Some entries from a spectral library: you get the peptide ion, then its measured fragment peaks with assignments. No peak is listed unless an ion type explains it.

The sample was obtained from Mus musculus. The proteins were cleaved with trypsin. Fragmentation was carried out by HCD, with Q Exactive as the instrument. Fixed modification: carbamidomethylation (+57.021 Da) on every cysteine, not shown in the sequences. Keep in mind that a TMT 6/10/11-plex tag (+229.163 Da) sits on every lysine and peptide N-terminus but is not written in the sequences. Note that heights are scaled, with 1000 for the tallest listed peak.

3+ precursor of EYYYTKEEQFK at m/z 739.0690
Peak: 120.081, Intensity: 46 [imm F]
Peak: 136.076, Intensity: 85 [imm Y]
Peak: 230.170, Intensity: 1000 [intact tag]
Peak: 331.218, Intensity: 129 [a1]
Peak: 359.213, Intensity: 207 [b1]
Peak: 376.276, Intensity: 273 [y1]
Peak: 494.281, Intensity: 60 [a2]
Peak: 522.277, Intensity: 134 [b2]
Peak: 523.345, Intensity: 76 [y2]
Peak: 633.877, Intensity: 24 [y6(2+)]
Peak: 634.377, Intensity: 37 [y3-NH3]
Peak: 651.404, Intensity: 71 [y3]
Peak: 653.857, Intensity: 29 [b6(2+)]
Peak: 654.360, Intensity: 33 [b6(2+) 13C]
Peak: 657.342, Intensity: 53 [a3]
Peak: 684.401, Intensity: 26 [y7(2+)]
Peak: 685.340, Intensity: 100 [b3]
Peak: 718.379, Intensity: 42 [b7(2+)]
Peak: 765.932, Intensity: 24 [y8(2+)]
Peak: 780.446, Intensity: 62 [y4]
Peak: 782.903, Intensity: 42 [b8(2+)]
Peak: 848.396, Intensity: 50 [b4]
Peak: 909.487, Intensity: 57 [y5]
Peak: 920.472, Intensity: 24 [b10(2+)]
Peak: 928.987, Intensity: 36 [y10(2+)]
Peak: 929.492, Intensity: 66 [y10(2+) 13C]
Peak: 949.450, Intensity: 24 [b5]
ID confidence: almost certain

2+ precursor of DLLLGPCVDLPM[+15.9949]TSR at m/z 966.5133
Peak: 112.087, Intensity: 39 [imm R-NH3]
Peak: 158.093, Intensity: 61 [y1-NH3]
Peak: 175.119, Intensity: 270 [y1]
Peak: 230.170, Intensity: 594 [intact tag]
Peak: 245.125, Intensity: 39 [y2-NH3]
Peak: 262.151, Intensity: 102 [y2]
Peak: 345.197, Intensity: 1000 [b1]
Peak: 346.173, Intensity: 36 [y3-NH3]
Peak: 363.199, Intensity: 45 [y3]
Peak: 375.133, Intensity: 20 [int(CVD)]
Peak: 430.287, Intensity: 335 [a2]
Peak: 458.282, Intensity: 889 [b2]
Peak: 472.188, Intensity: 36 [int(PCVD)]
Peak: 543.291, Intensity: 164 [y5-CH4SO]
Peak: 543.371, Intensity: 148 [a3]
Peak: 571.366, Intensity: 922 [b3]
Peak: 607.286, Intensity: 40 [y5]
Peak: 656.373, Intensity: 795 [y6-CH4SO]
Peak: 656.452, Intensity: 75 [a4]
Peak: 684.450, Intensity: 420 [b4]
Peak: 720.371, Intensity: 69 [y6]
Peak: 741.471, Intensity: 193 [b5]
Peak: 771.400, Intensity: 35 [y7-CH4SO]
Peak: 934.514, Intensity: 187 [parent-CH4SO(2+)]
Peak: 935.014, Intensity: 259 [parent-CH4SO(2+) 13C]
Peak: 998.554, Intensity: 34 [b7]
Peak: 1127.551, Intensity: 103 [y10-CH4SO]
Peak: 1184.570, Intensity: 187 [y11-CH4SO]
Peak: 1212.647, Intensity: 107 [b9]
Peak: 1297.654, Intensity: 110 [y12-CH4SO]
Peak: 1325.740, Intensity: 58 [b10]
Peak: 1410.734, Intensity: 47 [y13-CH4SO]
Peak: 1523.818, Intensity: 39 [y14-CH4SO]
ID confidence: almost certain